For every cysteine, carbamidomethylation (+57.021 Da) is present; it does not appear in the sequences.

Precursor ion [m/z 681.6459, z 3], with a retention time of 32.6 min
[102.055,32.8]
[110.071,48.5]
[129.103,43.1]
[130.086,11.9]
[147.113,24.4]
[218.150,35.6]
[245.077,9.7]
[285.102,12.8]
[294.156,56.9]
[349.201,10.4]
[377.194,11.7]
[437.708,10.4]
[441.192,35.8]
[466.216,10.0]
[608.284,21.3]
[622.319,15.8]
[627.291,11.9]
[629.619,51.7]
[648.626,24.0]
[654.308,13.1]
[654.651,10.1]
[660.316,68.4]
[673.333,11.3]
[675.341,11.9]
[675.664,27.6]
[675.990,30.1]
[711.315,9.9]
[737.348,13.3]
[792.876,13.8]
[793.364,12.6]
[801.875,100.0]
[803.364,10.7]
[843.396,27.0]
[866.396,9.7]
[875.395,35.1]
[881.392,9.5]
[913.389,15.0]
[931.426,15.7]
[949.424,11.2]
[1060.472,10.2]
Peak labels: {"y1": 147.113, "y2": 218.150, "y5": 622.319, "y6": 737.348, "y7²⁺": 437.708, "y8": 931.426, "y8²⁺": 466.216, "y9": 1060.472, "y14²⁺": 801.875, "y15²⁺": 875.395, "y16³⁺": 629.619, "y17³⁺": 648.626, "b3": 294.156, "b4": 441.192, "b13²⁺": 711.315, "b16²⁺": 913.389, "y1-NH3": 130.086, "y14-H2O²⁺": 792.876, "y14-NH3²⁺": 793.364, "y15-CH4SO²⁺": 843.396, "y15-H2O²⁺": 866.396, "b4-CH4SO": 377.194, "a2": 129.103, "precursor-CH4SO³⁺": 660.316, "HM[Oxidation] internal": 285.102, "Imm-E": 102.055, "Imm-H": 110.071}
Rank 1: VGHM[Oxidation]PSTKEEGHDFQEAK - 99%
Formula: C86H131N25O31S | Calculated mass: 2041.9164 Da | Backbone bonds with an ion: 11 of 17 | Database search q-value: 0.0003 | Specificity: one end was not made by the enzyme

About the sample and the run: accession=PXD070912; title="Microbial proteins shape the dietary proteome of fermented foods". Sample conditions: material: tempeh; extract: SDS lysate, S-Trap tryptic peptides. Protease for the digest: trypsin. Tandem mass spectra were obtained on Orbitrap Exploris 480 by means of HCD fragmentation.